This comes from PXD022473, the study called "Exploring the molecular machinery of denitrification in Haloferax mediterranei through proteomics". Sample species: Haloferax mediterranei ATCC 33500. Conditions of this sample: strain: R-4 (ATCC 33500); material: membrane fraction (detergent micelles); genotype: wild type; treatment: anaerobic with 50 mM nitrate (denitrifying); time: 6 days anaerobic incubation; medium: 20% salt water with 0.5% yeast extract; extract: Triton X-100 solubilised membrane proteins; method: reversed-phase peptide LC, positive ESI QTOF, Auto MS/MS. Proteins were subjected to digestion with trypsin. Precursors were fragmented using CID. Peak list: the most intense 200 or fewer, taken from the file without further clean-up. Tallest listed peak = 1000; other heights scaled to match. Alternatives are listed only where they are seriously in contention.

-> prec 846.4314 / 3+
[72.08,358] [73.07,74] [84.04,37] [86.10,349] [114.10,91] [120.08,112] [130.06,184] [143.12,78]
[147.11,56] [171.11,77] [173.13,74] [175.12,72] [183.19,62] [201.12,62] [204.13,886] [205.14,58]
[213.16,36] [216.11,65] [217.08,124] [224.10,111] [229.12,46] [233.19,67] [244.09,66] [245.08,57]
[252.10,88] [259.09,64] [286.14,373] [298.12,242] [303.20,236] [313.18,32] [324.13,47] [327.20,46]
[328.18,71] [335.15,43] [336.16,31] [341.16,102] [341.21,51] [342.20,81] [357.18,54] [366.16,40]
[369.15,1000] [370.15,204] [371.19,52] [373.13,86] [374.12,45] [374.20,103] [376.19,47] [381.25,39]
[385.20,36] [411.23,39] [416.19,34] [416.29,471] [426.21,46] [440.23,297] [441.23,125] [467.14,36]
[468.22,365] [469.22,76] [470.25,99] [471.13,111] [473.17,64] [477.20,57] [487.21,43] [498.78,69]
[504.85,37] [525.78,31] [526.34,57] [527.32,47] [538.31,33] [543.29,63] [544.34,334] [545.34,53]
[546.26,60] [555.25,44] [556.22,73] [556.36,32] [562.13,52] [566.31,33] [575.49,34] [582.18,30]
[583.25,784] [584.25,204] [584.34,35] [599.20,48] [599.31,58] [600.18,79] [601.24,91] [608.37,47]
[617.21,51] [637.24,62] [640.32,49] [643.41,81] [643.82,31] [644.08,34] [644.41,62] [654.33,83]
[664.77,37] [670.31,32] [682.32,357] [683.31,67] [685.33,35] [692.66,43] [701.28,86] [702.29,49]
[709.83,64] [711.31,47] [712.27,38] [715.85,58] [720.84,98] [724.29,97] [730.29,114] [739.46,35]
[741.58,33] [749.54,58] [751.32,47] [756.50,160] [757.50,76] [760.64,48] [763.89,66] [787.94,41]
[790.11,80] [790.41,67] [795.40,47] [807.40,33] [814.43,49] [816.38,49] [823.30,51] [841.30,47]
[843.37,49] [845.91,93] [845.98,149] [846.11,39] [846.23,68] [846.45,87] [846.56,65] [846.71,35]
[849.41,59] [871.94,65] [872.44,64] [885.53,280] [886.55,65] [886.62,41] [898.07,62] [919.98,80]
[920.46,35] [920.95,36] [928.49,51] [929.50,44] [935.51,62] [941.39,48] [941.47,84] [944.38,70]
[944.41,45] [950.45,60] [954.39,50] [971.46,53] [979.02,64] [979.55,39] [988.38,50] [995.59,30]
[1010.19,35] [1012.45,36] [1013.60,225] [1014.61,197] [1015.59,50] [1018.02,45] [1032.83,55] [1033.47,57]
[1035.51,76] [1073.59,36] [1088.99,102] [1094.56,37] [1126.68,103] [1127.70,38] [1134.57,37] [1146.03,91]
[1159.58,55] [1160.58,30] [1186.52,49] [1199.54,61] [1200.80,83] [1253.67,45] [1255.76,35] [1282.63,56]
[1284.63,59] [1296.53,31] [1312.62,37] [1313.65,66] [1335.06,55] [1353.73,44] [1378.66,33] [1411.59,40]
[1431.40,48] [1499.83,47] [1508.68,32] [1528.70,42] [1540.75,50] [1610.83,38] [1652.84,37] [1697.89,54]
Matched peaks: y1+ = 147.11, y2+ = 204.13, y3+ = 303.20, y4+ = 416.29, y5+ = 544.34, y6+ = 643.41, y7+ = 756.50, y8+ = 885.53, y9+ = 1013.60, y10+ = 1126.68, y14++ = 814.43, y15++ = 871.94, y16++ = 928.49, b2+ = 298.12, b3+ = 369.15, b4+ = 468.22, b5+ = 583.25, b6+ = 682.32, b7+ = 795.40, b12+ = 1411.59, y5-NH3+ = 527.32, y7-NH3+ = 739.46, y9-H2O+ = 995.59, y9-NH3++ = 498.78, y14-NH3+ = 1610.83, y16-NH3++ = 919.98, a1+ = 84.04, a3+ = 341.16, a4+ = 440.23, internal AV-CO = 143.12, internal AV = 171.11, internal LD-CO = 201.12, internal VL = 213.16, internal DE-CO = 217.08, internal LD = 229.12, internal DE = 245.08, internal EE = 259.09, internal AVD = 286.14, internal NEL = 357.18, internal ELQ = 371.19, internal EEN = 373.13, internal DEE = 374.12, immonium V = 72.08, immonium L/I = 86.10, y2+ iso1 = 205.14, b3+ iso1 = 370.15, a4+ iso1 = 441.23, b4+ iso1 = 469.22, y5+ iso1 = 545.34, b5+ iso1 = 584.25, y6+ iso1 = 644.41, y7+ iso1 = 757.50, y15++ iso1 = 872.44, y9+ iso1 = 1014.61
Candidate: [Gln->pyro-Glu]-QWAVDVLDEENELQEIVQLVGK
Probability correct: 0.99
Precursor mass error: +1.1 ppm; Bonds covered: 17 of 21; Protein match: A-type ATP synthase subunit A (atpA, I3R1D1); Position in protein: 462-483